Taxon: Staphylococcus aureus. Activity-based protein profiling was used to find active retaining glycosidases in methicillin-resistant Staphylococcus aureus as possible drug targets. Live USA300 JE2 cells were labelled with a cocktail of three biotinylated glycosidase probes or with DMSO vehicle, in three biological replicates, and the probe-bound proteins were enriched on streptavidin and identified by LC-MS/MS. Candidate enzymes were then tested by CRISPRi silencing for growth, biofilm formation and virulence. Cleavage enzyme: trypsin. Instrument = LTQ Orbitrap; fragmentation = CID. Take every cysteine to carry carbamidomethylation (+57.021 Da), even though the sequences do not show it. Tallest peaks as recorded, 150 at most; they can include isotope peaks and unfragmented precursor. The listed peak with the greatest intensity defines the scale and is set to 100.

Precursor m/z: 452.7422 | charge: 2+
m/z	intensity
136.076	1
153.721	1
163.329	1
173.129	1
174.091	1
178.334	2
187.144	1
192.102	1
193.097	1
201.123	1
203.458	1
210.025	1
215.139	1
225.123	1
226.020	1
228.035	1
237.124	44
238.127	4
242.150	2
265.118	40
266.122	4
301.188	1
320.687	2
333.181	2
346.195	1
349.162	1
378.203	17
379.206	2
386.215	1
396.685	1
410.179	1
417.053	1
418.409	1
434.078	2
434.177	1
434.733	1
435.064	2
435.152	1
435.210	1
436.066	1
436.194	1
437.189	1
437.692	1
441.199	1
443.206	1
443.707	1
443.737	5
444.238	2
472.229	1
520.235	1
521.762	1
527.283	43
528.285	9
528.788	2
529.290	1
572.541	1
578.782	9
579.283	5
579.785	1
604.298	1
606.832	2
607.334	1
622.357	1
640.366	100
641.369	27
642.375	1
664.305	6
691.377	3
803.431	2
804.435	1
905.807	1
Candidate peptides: {"TYLPEGPK": "highly likely"}
Calculated mass: 903.4702 Da | Share of listed intensity explained: 84% | Cleavages seen: 4 of 7 | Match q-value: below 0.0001 | Taxon: Staphylococcus aureus | Observed mass: 903.470 Da
Peak identities: y6 640.366 | a2 237.124 | y5 527.283 | b2 265.118 | y6 13C 641.369 | b3 378.203 | y5 13C 528.285 | p-H2O(2+) 443.737 | a2 13C 238.127 | b2 13C 266.122 | p-H2O(2+) 13C 444.238 | b3 13C 379.206 | y6(2+) 320.687 | y7 803.431 | y6-H2O 622.357 | y3 301.188 | y7 13C 804.435 | b5 604.298 | y5 13C2 529.290 | y6 13C2 642.375 | immonium Y 136.076